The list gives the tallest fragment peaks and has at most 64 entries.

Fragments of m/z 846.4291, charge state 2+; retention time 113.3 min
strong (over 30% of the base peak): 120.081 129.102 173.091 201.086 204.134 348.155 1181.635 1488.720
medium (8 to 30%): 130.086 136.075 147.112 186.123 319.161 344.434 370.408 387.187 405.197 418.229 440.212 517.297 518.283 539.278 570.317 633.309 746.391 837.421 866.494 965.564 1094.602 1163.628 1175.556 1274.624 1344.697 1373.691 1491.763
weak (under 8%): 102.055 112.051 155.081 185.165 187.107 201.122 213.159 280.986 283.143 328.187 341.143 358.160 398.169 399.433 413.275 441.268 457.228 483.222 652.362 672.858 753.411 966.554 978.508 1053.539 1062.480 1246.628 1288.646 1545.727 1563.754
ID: no peptide assigned
Precursor neutral mass: 1690.844 Da

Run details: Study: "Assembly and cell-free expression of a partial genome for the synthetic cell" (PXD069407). Sample details: material: cell-free expression reaction (PURE system); time: 16 h at 37 °C; extract: tryptic digest. The sample was digested using trypsin. Source instrument: Q Exactive.